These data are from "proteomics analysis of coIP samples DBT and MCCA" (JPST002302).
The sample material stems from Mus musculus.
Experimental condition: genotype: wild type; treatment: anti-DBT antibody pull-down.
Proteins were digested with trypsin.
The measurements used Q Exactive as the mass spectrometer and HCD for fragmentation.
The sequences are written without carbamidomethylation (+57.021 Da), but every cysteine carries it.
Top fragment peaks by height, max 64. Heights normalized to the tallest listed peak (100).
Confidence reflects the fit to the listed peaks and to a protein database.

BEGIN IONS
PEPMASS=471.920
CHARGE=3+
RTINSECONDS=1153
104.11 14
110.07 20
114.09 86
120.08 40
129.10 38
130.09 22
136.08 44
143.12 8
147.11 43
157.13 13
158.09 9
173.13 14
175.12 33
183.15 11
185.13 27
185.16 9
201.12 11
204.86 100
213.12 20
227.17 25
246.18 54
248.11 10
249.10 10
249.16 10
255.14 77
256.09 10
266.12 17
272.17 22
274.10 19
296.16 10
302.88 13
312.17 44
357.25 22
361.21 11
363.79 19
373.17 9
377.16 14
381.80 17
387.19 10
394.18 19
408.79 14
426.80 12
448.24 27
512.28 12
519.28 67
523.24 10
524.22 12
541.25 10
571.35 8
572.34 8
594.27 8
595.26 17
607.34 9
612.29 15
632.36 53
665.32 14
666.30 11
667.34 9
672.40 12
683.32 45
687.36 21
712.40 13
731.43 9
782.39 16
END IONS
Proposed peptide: QHQFAAVLASDVK
How sure: 99%
Mods: none; Theoretical neutral mass: 1412.7412 Da; Bond coverage: 11 of 12; Source protein: Nebulette (Nebl, B7ZCI2); Position in protein: 256-268; Neutral mass: 1412.738 Da
Ions assigned: imm(H) at 110.07; imm(F) at 120.08; y1-18 at 129.10; y1-17 at 130.09; y1 at 147.11; y2 at 246.18; b2-18 at 248.11; b2-17 at 249.10; internal ASD-18 at 256.09; b2 at 266.12; internal ASD at 274.10; y3 at 361.21; internal ASDV at 373.17; b3-17 at 377.16; internal LASD at 387.19; b3 at 394.18; y4 at 448.24; y5 at 519.28; b4-18 at 523.24; b4-17 at 524.22; b4 at 541.25; b5-18 at 594.27; b5-17 at 595.26; b5 at 612.29; y6 at 632.36; b6-18 at 665.32; b6-17 at 666.30; b6 at 683.32; y7 at 731.43; b7 at 782.39